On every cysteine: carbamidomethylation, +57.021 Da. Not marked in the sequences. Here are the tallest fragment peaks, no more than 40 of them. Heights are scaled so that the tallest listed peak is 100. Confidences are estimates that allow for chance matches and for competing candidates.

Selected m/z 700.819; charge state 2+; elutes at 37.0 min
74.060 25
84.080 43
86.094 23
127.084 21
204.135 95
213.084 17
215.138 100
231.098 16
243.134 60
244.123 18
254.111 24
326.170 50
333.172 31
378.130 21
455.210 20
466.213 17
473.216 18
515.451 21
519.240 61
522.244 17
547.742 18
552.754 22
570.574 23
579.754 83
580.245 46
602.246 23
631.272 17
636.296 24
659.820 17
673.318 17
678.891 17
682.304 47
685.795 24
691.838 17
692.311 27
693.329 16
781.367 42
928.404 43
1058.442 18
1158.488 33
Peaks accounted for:
  204.14 y2 +GK
  333.17 y3 +E
  519.24 y5 +DA
  682.30 y6 +Y
  781.37 y7 +V
  928.40 y8 +M[Oxidation]
  1158.49 y10 +TE
  579.75 y10^2
  636.30 y11^2 +I
  243.13 b2 +EI
  473.22 b4 +TE
  326.17 b3-H2O
  455.21 b4-H2O
  602.25 b5-H2O
  215.14 a2
  692.31 precursor-NH3^2
  231.10 internal-TE
  378.13 internal-TEM[Oxidation]
  74.06 immonium T
  84.08 immonium K-NH3
  86.09 immonium L/I
Proposed peptide: EITEM[Oxidation]VYDAEGK
Conf.: 99%
Theoretical neutral mass: 1399.6177 Da
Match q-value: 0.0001
Protein's organism: Haloferax mediterranei

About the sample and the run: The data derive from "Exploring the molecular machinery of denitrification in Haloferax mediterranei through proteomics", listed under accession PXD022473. Source organism: Haloferax mediterranei ATCC 33500. Recorded for this sample: strain: R-4 (ATCC 33500); material: membrane fraction (detergent micelles); genotype: wild type; treatment: anaerobic with 50 mM nitrate (denitrifying); time: 6 days anaerobic incubation; medium: 20% salt water with 0.5% yeast extract; extract: Triton X-100 solubilised membrane proteins; method: reversed-phase peptide LC, positive ESI QTOF, Auto MS/MS. Protein digestion was performed with trypsin. The fragments were produced by CID.